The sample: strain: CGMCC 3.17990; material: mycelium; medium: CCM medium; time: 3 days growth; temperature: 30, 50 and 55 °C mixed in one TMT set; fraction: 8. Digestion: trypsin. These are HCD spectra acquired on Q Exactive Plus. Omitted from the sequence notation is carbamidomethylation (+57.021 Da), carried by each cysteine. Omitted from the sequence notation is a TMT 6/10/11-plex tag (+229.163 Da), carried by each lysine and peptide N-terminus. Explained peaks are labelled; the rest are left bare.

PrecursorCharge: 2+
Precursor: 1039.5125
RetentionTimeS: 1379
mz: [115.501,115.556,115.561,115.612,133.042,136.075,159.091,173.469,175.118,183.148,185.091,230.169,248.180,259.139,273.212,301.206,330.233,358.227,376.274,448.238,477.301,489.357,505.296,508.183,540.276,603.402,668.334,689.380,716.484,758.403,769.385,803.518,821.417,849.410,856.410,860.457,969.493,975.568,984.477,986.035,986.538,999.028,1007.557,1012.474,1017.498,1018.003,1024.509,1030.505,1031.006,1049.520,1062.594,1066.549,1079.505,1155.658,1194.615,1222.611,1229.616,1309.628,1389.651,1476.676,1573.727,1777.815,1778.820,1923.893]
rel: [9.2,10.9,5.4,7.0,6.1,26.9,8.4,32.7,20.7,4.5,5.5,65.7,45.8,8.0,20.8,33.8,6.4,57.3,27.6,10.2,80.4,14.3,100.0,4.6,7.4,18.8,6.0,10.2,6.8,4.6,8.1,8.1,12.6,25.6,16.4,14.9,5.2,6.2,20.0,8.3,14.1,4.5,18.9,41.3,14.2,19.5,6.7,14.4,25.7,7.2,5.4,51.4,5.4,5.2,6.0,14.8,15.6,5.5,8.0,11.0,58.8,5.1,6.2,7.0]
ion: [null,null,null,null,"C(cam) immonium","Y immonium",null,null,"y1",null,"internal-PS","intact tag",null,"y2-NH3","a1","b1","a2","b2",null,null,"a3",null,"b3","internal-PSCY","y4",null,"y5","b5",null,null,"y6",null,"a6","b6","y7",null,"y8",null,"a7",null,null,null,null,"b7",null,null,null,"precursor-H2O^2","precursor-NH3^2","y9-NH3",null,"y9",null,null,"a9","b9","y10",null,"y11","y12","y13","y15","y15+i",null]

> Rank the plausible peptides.
1) AGFPSCYPISTQTYTR (prob. 0.99)

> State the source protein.
Adenylosuccinate lyase (CTHT_0024020, G0S543, Chaetomium thermophilum), residues 226 to 241.

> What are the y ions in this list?
y1, y4, y5, y6, y7, y8, y9, y10, y11, y12, y13 and y15.

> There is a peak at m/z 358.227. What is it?
Peak m/z 358.227 -> b2: the first 2 residues (AG), charge 1+.